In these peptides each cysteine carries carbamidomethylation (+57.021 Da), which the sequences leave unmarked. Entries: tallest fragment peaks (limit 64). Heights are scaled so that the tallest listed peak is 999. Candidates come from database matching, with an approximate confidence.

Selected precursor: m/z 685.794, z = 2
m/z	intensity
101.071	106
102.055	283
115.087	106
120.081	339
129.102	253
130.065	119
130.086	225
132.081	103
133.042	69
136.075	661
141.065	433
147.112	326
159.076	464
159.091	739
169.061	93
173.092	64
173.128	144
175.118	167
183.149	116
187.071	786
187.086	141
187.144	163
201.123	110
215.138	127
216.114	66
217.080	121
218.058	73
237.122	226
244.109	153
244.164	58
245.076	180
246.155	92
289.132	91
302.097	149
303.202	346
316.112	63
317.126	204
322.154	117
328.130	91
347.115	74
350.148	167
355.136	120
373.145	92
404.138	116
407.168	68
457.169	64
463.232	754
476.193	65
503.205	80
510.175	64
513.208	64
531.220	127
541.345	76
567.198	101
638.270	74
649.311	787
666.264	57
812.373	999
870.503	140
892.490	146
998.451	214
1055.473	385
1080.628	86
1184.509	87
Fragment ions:
* 147.112 = y1
* 303.202 = y3
* 463.232 = y4
* 649.311 = y5
* 812.373 = y6
* 998.451 = y7
* 1055.473 = y8
* 1184.509 = y9
* 187.071 = b2
* 316.112 = b3
* 129.102 = y1-H2O
* 130.086 = y1-NH3
* 169.061 = b2-H2O
* 159.076 = a2
* 216.114 = int(GW-CO)
* 217.080 = int(DE-CO)
* 218.058 = int(CG)
* 244.109 = int(GW)
* 245.076 = int(DE)
* 302.097 = int(DEG)
* 317.126 = int(CGV)
* 322.154 = int(WY-CO)
* 347.115 = int(WC)
* 350.148 = int(WY)
* 404.138 = int(WCG)
* 407.168 = int(GWY)
* 503.205 = int(WCGV)
* 510.175 = int(YWC)
* 567.198 = int(YWCG)
* 102.055 = immonium E
* 133.042 = immonium C(cam)
* 136.075 = immonium Y
* 159.091 = immonium W
Peptide: ADEGWYWCGVK 0.99
Modifications: only the fixed ones; Chemical formula: C63H83N15O18S; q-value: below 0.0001; Source protein: Polymeric immunoglobulin receptor (PIGR, P01833); Position in protein: 537-547; Taxon: Homo sapiens; Observed mass: 1369.573 Da; Residues the ladder does not order: A1-D2, G9-V10

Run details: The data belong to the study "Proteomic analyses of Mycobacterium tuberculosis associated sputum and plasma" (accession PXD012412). Species in the dataset: Mycobacterium tuberculosis and Homo sapiens. Conditions of this sample: extract: FASP tryptic digest. The digestion used trypsin. Spectra were recorded on Q Exactive using HCD fragmentation.